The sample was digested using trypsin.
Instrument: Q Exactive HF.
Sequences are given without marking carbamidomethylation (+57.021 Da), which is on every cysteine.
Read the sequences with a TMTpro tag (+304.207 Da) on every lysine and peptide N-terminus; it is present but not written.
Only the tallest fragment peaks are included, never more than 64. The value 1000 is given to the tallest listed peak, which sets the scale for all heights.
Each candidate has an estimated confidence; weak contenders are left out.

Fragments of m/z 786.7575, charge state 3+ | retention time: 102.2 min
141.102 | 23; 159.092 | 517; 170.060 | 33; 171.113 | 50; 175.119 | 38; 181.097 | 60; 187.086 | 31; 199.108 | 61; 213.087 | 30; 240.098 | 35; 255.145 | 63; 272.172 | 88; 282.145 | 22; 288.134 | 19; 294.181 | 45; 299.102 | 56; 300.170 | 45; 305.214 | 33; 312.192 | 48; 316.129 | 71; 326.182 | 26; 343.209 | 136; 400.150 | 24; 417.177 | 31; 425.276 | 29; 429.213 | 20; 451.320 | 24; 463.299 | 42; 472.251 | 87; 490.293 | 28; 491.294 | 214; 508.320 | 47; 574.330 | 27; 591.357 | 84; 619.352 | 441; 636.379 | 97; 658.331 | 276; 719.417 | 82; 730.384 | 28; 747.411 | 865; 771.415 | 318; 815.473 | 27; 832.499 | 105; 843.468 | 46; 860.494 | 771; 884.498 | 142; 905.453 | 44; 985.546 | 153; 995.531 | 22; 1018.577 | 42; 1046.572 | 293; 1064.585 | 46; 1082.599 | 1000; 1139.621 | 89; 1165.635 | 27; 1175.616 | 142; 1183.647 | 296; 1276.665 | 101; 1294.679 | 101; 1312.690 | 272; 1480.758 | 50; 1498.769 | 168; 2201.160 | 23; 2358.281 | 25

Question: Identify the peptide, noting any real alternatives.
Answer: {"WQQLWETPTILWEAPR": "99%"}

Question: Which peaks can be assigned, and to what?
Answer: 1082.60 (y9), 747.41 (b3), 860.49 (b4), 159.09 (W immonium), 619.35 (b2), 771.42 (y6), 1183.65 (y10), 1046.57 (b5), 658.33 (y5), 1312.69 (y11), 491.29 (b1), 1498.77 (y12), 985.55 (y8), 884.50 (y7), 1175.62 (b6), 343.21 (y3), 832.50 (a4), 1294.68 (y11-H2O), 1276.67 (b7), 272.17 (y2), 472.25 (y4), 591.36 (a2), 719.42 (a3), 316.13 (WE internal), 255.15 (y2-NH3), 199.11 (TP internal), 181.10 (TP-H2O internal), 171.11 (TP-CO internal), 1480.76 (y12-H2O), 312.19 (PTI internal), 843.47 (b4-NH3), 1064.59 (y9-H2O), 294.18 (PTI-H2O internal), 300.17 (LW internal), 1018.58 (a5), 463.30 (a1), 175.12 (y1), 305.21 (whole tag), 417.18 (WET internal), 425.28 (PTIL internal), 730.38 (b3-NH3), 1165.64 (y10-H2O), 326.18 (y3-NH3), 429.21 (LWE internal), 288.13 (WE-CO internal)

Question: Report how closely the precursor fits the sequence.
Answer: m/z calculated: 786.7570. Resulting error: +0.6 ppm.